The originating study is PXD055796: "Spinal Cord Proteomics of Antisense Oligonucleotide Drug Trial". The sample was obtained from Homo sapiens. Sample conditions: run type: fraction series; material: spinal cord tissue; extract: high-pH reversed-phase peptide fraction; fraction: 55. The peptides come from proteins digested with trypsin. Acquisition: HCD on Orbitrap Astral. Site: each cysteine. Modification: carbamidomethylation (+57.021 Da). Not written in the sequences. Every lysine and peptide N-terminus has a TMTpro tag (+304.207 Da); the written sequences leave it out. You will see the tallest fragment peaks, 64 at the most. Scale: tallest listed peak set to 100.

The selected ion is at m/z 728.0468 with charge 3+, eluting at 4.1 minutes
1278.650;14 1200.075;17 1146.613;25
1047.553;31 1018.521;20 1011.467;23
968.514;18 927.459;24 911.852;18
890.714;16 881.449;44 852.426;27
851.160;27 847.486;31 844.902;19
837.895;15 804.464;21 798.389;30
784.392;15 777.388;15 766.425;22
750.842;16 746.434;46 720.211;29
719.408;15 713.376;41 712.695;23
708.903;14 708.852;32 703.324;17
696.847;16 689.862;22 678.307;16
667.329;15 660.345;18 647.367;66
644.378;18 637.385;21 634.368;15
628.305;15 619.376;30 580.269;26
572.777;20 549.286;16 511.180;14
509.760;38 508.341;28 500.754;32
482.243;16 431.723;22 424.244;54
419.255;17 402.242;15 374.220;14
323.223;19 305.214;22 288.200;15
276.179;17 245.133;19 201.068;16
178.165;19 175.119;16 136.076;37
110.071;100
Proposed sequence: NVEVTMSVHDEEGK
Confidence: 99%
PTMs: only the fixed ones; Elemental formula: C80[13C]14H154N20[15N]4O32S; Calculated mass: 2181.1233 Da; Precursor mass error: -2.2 ppm; Matched intensity: 41%; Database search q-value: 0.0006; Taxon: Homo sapiens; Neutral mass: 2181.119 Da
Peak annotations: 110.071 is immonium H, 305.214 is tag ion, 419.255 is b1, 500.754 is y6-H2O 2+, 508.341 is y2, 509.760 is y6 2+, 511.180 is internal-HDEE, 619.376 is a3, 637.385 is y3, 647.367 is b3, 708.852 is b10 2+, 746.434 is b4, 766.425 is y4, 837.895 is b12 2+, 847.486 is b5, 881.449 is y5, 1018.521 is y6, 1047.553 is b7-H2O, 1146.613 is b8-H2O